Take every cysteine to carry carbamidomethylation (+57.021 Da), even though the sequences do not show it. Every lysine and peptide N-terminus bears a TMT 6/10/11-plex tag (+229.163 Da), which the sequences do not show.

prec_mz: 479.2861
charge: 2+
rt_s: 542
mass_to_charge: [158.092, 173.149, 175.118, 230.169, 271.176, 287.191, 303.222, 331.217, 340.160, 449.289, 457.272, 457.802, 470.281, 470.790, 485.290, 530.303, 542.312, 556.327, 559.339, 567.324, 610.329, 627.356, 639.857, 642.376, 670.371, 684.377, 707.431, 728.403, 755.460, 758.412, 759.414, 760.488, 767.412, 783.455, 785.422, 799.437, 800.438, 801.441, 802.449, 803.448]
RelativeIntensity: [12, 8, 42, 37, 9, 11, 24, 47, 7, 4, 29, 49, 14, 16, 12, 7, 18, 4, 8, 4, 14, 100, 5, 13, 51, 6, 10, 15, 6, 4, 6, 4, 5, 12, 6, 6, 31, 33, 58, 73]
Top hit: TPGGQLR
Match probability: 0.99
Other contenders: none
PTMs: only the fixed ones
Elemental formula: C38[13C]4H73N12[15N]O12
Theoretical neutral mass: 956.5606 Da
Mass error: -3.1 ppm
Explained intensity: 52%
Bonds covered: 6 of 6
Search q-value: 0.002
Source protein: Ribosomal protein l34-like protein (CTHT_0071430, G0SFN0)
Protein positions: 26-32
Precursor neutral mass: 956.558 Da
Order taken from the database: none
Peak assignments:
y1	175.118
y5	530.303
y6	627.356
b1	331.217
b3	485.290
b4	542.312
b5	670.371
b6	783.455
y1-NH3	158.092
y2-NH3	271.176
y6-NH3	610.329
a1	303.222
a5	642.376
a6	755.460
parent-H2O++	470.281
int. PGGQ	340.160
whole tag	230.169

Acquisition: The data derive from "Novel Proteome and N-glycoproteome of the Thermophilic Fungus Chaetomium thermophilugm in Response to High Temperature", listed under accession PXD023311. Organism(s): Thermochaetoides thermophila. Experimental condition: strain: CGMCC 3.17990; material: mycelium; medium: CCM medium; time: 3 days growth; temperature: 30, 50 and 55 °C mixed in one TMT set; fraction: 12. Proteins were subjected to digestion with trypsin. How were the spectra acquired? On Q Exactive Plus, using HCD.